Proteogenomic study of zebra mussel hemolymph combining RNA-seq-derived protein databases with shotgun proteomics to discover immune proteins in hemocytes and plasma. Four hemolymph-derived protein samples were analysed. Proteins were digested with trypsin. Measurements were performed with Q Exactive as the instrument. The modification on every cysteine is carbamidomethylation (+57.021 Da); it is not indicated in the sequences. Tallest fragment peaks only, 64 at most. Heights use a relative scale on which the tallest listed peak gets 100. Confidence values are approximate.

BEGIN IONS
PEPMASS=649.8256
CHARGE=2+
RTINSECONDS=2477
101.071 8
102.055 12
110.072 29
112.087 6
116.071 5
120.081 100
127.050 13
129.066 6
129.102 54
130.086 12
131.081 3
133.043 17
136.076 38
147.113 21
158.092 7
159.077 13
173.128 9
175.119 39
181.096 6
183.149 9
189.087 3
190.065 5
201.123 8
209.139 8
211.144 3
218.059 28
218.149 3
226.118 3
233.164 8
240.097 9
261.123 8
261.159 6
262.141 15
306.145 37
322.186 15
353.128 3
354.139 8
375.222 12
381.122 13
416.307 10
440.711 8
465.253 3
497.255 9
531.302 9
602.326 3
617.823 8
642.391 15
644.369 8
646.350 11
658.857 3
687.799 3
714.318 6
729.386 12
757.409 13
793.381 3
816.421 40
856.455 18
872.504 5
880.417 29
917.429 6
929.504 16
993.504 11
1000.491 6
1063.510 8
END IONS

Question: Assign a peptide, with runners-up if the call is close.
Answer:
- TGFLSM[Oxidation]DDKLR [firm]

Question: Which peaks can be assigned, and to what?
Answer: 175.12 y1, 646.35 y5, 793.38 y6, 880.42 y7, 440.71 y7++, 993.50 y8, 497.26 y8++, 159.08 b2, 306.15 b3, 158.09 y1-NH3, 729.39 y6-CH4SO, 816.42 y7-CH4SO, 929.50 y8-CH4SO, 465.25 y8-CH4SO++, 131.08 a2, 617.82 p-CH4SO++, 112.09 imm(R-NH3), 120.08 imm(F)

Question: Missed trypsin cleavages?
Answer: Yes; the enzyme missed 1, after K9.

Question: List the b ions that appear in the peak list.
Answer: b2 and b3.

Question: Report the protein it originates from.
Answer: PPM-type phosphatase domain-containing protein (DPMN_093680, A0A9D4L4B5), residues 108 to 118.